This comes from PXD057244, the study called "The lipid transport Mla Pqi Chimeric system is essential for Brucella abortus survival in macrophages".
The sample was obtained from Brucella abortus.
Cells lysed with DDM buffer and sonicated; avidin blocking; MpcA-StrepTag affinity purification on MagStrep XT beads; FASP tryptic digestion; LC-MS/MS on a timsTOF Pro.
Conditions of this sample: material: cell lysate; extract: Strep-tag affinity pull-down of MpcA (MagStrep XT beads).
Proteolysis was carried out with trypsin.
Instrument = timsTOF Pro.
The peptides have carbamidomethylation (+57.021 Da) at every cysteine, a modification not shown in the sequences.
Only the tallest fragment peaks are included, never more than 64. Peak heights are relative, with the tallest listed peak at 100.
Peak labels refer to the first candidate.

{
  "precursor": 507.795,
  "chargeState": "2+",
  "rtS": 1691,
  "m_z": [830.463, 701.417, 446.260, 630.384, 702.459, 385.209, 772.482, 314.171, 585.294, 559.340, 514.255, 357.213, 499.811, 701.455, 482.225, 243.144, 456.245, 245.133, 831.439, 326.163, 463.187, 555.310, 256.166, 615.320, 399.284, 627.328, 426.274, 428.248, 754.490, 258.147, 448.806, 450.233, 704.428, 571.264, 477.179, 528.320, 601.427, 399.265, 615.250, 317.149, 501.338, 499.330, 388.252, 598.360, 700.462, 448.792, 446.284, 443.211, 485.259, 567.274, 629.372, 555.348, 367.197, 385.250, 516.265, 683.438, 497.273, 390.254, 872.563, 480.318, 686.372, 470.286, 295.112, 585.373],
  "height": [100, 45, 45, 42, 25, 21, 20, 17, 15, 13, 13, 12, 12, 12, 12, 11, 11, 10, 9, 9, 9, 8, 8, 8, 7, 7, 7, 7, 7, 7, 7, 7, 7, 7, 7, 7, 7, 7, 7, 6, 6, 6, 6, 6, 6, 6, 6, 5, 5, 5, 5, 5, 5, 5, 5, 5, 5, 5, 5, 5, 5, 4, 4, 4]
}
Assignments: y4 446.260, y5 +I 559.340, y6 +A 630.384, y7 +A 701.417, y8 +E 830.463, b3 +AIE 314.171, b4 +A 385.209, b5 +A 456.245, y4-H2O 428.248, b4-H2O 367.197, a4 357.213, internal AAI 256.166
Top hit: AIEAAIEAVK
Posterior probability: 99%
Modifications: none
Formula: C45H79N11O15
Bonds covered: 5 of 9
Precursor neutral mass: 1013.575 Da